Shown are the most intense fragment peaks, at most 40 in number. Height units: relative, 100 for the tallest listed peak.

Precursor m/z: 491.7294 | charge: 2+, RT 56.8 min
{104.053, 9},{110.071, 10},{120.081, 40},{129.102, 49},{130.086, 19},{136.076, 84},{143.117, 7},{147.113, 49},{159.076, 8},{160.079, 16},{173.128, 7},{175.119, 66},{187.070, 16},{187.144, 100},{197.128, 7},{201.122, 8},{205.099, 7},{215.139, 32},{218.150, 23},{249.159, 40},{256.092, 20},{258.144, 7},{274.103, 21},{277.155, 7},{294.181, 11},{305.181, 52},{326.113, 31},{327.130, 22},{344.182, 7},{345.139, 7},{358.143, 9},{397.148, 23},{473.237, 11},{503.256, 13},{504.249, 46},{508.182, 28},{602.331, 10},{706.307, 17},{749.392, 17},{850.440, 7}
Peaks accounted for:
y1: 175.119
y2: 326.113
y3: 397.148
b2: 215.139
b3: 344.182
y4-H2O: 508.182
b2-H2O: 197.128
a2: 187.144
Peptide: TLEIEAC(triox)R (prob. 80%)
Precursor neutral mass: 981.444 Da

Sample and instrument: Organism of origin: Mus musculus. Recorded for this sample: genotype: wild type; material: forebrain; extract: integral membrane fraction (carbonate-extracted); time: adult. Proteolytic enzyme: trypsin.